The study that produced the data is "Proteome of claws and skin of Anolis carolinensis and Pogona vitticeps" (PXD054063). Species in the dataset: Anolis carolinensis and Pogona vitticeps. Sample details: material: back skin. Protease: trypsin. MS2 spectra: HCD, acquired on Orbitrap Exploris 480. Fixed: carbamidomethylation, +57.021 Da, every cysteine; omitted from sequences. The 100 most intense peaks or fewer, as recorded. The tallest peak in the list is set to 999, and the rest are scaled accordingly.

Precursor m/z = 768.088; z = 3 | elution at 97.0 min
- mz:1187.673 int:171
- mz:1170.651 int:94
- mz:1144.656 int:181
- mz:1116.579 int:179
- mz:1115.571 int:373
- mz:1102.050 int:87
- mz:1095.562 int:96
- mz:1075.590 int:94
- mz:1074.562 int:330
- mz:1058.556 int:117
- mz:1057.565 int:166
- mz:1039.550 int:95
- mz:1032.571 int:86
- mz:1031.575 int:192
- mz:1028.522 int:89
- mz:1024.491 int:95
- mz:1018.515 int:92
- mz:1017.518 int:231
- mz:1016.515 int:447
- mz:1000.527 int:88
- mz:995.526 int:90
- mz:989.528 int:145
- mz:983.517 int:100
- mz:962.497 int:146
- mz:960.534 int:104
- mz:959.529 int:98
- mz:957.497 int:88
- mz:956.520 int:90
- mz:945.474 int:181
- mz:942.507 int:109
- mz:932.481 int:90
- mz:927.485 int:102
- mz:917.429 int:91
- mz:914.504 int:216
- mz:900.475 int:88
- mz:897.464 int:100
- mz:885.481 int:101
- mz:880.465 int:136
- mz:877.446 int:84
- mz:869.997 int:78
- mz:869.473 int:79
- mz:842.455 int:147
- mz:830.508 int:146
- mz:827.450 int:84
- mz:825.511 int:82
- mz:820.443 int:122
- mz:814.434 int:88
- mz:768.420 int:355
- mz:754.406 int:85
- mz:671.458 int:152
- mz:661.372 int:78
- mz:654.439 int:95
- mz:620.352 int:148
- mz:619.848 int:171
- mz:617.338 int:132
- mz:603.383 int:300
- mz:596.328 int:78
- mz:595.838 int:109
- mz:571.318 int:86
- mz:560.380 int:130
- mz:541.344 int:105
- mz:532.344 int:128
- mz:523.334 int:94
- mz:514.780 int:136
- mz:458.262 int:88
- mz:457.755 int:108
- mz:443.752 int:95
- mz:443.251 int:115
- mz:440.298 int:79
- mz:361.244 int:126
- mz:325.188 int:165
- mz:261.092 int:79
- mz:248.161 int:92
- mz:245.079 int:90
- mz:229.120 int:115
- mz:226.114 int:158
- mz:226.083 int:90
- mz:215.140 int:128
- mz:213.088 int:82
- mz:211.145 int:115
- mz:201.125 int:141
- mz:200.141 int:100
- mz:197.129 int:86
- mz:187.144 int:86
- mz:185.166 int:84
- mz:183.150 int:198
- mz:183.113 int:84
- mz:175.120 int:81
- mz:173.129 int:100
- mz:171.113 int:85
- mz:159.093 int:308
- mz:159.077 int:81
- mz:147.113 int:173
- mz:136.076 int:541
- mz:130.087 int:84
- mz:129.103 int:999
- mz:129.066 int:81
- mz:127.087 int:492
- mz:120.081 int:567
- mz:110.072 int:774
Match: VKNLTEEMAVLDENIAK[Carbamyl]LTK - probable, 90%
Modifications: carbamylation on K17 | Elemental formula: C99H172N26O34S | Calculated mass: 2301.2250 Da | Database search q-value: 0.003 | Neutral mass: 2301.242 Da | Order taken from the database: V1-E7, D12-E13, N14-I15
Fragment matches: 129.103 = y1-18, 1016.515 = b9, 1115.571 = b10, 1074.562 = y9, 603.383 = y5, 1017.518 = b9 13C, 945.474 = b8, 1116.579 = b10 13C, 147.113 = y1, 1187.673 = y10, 1057.565 = y9-17, 325.188 = b3-17, 830.508 = y7, 962.497 = b17-18^2, 532.344 = y4, 361.244 = y3, 211.145 = b2-17, 1170.651 = y10-17, 248.161 = y2, 1018.515 = b9 13C2, 814.434 = b7, 130.087 = y1-17, 877.446 = b16-17^2